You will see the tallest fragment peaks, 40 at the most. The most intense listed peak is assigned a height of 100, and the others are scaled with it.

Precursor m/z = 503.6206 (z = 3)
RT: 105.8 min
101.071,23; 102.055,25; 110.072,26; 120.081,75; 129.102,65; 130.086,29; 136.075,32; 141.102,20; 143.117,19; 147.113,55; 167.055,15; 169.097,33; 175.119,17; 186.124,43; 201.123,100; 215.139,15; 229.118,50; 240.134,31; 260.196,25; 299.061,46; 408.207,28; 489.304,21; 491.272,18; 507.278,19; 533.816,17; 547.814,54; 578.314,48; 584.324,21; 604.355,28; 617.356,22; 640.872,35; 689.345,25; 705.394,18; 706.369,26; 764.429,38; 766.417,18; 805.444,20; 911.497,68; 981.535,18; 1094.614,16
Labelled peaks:
  147.113 y1 +K
  260.196 y2 +I
  489.304 y4 +TQ
  617.356 y5 +Q
  764.429 y6 +F
  911.497 y7 +F
  584.324 y9++ +AK[Carbamidomethyl]
  640.872 y10++ +L
  705.394 y11++ +E
  229.118 b2 +VE
  129.102 y1-H2O
  130.086 y1-NH3
  201.123 a2
  101.071 imm(Q)
  102.055 imm(E)
  120.081 imm(F)
Assignment: VELAK[Carbamidomethyl]FFQTQIK - 0.75; something unlisted - 0.25

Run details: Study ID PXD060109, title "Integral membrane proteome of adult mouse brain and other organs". The analysed material came from Mus musculus. The sample: genotype: wild type; material: intestine; extract: integral membrane fraction (carbonate-extracted); time: adult. Peptides were generated by digestion with trypsin.